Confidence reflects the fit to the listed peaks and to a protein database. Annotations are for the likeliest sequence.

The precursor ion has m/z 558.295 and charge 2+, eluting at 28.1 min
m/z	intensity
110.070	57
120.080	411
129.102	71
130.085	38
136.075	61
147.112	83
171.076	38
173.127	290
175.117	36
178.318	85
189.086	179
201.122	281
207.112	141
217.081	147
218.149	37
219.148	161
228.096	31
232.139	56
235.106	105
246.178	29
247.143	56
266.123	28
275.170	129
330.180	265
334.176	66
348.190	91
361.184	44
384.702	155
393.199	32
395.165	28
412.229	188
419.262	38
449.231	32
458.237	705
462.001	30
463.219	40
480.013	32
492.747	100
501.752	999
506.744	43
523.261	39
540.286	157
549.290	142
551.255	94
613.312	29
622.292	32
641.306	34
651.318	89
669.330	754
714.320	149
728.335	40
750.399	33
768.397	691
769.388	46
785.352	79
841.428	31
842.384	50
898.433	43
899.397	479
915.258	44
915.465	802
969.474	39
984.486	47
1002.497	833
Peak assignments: 147.112 [y1 +K], 218.149 [y2 +A], 275.170 [y3 +G], 412.229 [y4 +H], 540.286 [y5 +Q], 669.330 [y6 +E], 768.397 [y7 +V], 384.702 [y7^2], 915.465 [y8 +F], 458.237 [y8^2], 1002.497 [y9 +S], 501.752 [y9^2], 201.122 [b2 +IS], 348.190 [b3 +F], 898.433 [b8], 969.474 [b9 +A], 129.102 [y1-18], 130.085 [y1-17], 523.261 [y5-17], 651.318 [y6-18], 449.231 [y8-18^2], 984.486 [y9-18], 492.747 [y9-18^2], 330.180 [b3-18], 173.127 [a2], 549.290 [precursor-18^2], 207.112 [int(SF-28)], 219.148 [int(FV-28)], 235.106 [int(SF)], 247.143 [int(FV)], 266.123 [int(QH)], 334.176 [int(SFV)], 395.165 [int(EQH)], 463.219 [int(SFVE)], 110.070 [imm. H], 120.080 [imm. F]
Match: ISFVEQHGAK
Confidence in the match: 99%
Modified residues: none
Calculated monoisotopic mass: 1114.5771 Da
Share of listed intensity explained: 80%
Backbone bonds with an ion: 9 of 9
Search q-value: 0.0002
Protein: BY PROTMAP: gi|472584917|gb|EMS22492.1| quinone oxidoreductase [Rhodosporidium toruloides NP11] gi|647400947|emb|CDR46817.1| RHTO0S13e02190g1_1 [Rhodosporidium toruloides] (FGENESH: predicted gene_16.148, A0A0K3CVC2)
Position in protein: 183-192
Species: Rhodotorula toruloides
Precursor neutral mass: 1114.575 Da

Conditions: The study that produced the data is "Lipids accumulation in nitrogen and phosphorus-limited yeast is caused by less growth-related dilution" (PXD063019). Species in the dataset: Yarrowia lipolytica and Rhodotorula toruloides. Conditions of this sample: strain: IFO0880; material: cells; method: label-free data-dependent acquisition, Orbitrap Fusion Lumos. The digest was prepared with trypsin. Fragmented using HCD.